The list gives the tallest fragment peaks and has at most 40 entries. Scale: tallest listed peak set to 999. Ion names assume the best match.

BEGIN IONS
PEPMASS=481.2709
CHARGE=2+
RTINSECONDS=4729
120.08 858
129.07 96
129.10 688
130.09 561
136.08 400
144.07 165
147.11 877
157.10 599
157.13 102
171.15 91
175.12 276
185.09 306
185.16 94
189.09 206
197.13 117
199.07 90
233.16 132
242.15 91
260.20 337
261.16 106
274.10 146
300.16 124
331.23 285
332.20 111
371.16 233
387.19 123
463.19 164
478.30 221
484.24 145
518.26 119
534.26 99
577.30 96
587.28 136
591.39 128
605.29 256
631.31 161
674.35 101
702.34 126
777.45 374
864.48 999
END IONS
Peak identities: y1 +K at 147.11 | y2 +I at 260.20 | y3 +A at 331.23 | y4 +F at 478.30 | y5 +L at 591.39 | y7 +GE at 777.45 | y8 +S at 864.48 | b2 +PS at 185.09 | b4 +GE at 371.16 | b5 +L at 484.24 | b6 +F at 631.31 | b7 +A at 702.34 | y1-H2O at 129.10 | y1-NH3 at 130.09 | a2 at 157.10 | a7 at 674.35 | internal LF-CO at 233.16 | internal LF at 261.16 | internal SGE at 274.10 | internal GEL at 300.16 | internal LFA at 332.20 | internal SGEL at 387.19 | F immonium at 120.08
Candidates:
- PSGELFAIK [near certain]
Modifications: none | Molecular formula: C45H72N10O13 | Error: -0.8 ppm | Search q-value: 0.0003 | Protein's organism: Homo sapiens | Neutral mass: 960.527 Da

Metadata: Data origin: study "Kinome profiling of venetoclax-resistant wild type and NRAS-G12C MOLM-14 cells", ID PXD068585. organism=Homo sapiens. Experimental condition: strain: MOLM-14; material: cells; genotype: NRAS G12C; extract: multiplexed kinase inhibitor bead enrichment. enzyme=trypsin. Acquired on Q Exactive HF with HCD.